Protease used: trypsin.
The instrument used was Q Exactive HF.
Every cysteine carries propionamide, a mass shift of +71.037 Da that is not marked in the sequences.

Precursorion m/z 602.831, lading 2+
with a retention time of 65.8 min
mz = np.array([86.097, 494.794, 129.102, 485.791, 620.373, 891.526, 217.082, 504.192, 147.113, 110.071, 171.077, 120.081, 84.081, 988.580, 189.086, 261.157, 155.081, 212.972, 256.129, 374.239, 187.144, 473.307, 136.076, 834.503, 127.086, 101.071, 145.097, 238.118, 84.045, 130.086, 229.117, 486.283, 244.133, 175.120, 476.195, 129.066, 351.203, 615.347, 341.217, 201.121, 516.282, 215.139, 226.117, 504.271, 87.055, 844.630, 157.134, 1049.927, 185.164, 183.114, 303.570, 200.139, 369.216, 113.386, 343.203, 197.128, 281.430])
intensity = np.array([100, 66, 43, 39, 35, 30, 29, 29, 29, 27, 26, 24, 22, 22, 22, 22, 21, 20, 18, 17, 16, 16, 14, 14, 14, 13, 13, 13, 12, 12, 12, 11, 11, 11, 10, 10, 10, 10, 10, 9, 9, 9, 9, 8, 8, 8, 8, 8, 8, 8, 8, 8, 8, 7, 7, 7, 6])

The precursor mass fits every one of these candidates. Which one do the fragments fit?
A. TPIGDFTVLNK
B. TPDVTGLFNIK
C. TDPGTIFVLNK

It's C: TDPGTIFVLNK.

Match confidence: high, 99%
Fragment matches:
86.097	L/I immonium
494.794	y(9)^2+
129.102	y(1)-H2O
485.791	y(9)-H2O^2+
620.373	y(5)
891.526	y(8)
217.082	b(2)
147.113	y(1)
120.081	F immonium
84.081	K-NH3 immonium
988.580	y(9)
189.086	a(2)
261.157	y(2)
155.081	internal PG
256.129	internal PGT
374.239	y(3)
187.144	internal TI-CO
473.307	y(4)
834.503	y(7)
127.086	internal PG-CO
238.118	internal PGT-H2O
130.086	y(1)-NH3
486.283	y(9)-NH3^2+
615.347	internal PGTIFV
516.282	internal PGTIF
215.139	internal TI
87.055	N immonium
197.128	internal TI-H2O